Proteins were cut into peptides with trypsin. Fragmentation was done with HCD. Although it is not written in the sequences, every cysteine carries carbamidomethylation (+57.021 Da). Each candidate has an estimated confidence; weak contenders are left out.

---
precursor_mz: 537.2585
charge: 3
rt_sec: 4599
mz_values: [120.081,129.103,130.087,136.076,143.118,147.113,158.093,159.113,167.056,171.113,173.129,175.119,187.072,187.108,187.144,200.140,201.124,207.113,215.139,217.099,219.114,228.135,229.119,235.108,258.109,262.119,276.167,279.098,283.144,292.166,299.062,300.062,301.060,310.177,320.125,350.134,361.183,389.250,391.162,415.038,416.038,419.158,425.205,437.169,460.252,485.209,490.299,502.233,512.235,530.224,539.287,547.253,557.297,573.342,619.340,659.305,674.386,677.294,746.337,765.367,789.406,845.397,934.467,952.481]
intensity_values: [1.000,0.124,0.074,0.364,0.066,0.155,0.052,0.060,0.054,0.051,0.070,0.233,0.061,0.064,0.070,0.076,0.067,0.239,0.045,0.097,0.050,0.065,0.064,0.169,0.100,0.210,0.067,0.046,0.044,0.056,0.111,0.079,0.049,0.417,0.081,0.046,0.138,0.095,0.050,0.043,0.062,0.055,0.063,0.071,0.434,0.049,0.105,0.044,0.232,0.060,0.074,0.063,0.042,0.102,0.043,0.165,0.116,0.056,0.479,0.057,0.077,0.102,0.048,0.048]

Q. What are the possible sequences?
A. {"FNIGDFAVSFSDYK": "near certain"}

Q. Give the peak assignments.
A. 147.113 = y1+ | 310.177 = y2+ | 425.205 = y3+ | 512.235 = y4+ | 659.305 = y5+ | 746.337 = y6+ | 845.397 = y7+ | 262.119 = b2+ | 547.253 = b5+ | 129.103 = y1-H2O+ | 130.087 = y1-NH3+ | 292.166 = y2-H2O+ | 530.224 = b5-NH3+ | 677.294 = b6-NH3+ | 143.118 = internal IG-CO | 159.113 = internal VS-CO | 171.113 = internal IG | 187.108 = internal VS | 200.140 = internal NI-CO | 207.113 = internal SF-CO | 217.099 = internal SF-H2O | 219.114 = internal FA | 228.135 = internal NI | 235.108 = internal SF | 279.098 = internal DY | 320.125 = internal GDF | 350.134 = internal FSD | 391.162 = internal GDFA | 437.169 = internal SFSD | 120.081 = immonium F | 136.076 = immonium Y

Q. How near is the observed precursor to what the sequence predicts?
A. Calculation gives m/z 537.2560, hence an error of +4.7 ppm.

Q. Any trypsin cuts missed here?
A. None.